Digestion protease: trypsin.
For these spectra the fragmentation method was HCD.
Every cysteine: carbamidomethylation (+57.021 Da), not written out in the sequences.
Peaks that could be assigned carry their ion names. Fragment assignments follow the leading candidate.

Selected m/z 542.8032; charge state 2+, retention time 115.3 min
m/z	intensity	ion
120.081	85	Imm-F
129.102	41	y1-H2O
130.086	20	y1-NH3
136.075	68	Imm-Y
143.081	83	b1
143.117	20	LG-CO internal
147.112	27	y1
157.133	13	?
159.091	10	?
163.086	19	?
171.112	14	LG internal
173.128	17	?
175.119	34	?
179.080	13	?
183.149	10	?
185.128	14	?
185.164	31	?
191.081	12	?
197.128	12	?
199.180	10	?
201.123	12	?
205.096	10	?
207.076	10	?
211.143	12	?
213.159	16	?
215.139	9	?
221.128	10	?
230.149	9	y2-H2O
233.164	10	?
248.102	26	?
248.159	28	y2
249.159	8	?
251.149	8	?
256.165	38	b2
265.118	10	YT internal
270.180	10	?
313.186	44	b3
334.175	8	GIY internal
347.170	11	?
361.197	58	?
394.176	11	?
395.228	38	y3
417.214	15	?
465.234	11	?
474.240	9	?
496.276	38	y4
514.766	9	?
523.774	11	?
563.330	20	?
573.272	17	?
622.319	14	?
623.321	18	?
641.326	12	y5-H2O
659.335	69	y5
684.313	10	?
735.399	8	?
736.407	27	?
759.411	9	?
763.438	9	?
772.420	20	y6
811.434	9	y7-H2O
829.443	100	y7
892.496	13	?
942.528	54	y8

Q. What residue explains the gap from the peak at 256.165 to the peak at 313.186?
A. Measured gap 57.021 versus residue mass 57.021: a match to glycine (G).

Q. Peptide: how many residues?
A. 9 residues long.

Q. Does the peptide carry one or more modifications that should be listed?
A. Yes. What should be reported: carbamylation on the N-terminus.

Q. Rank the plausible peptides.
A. [Carbamyl]-VLGIYTFTK
Probability correct: 0.99
Lower-ranked matches: n/a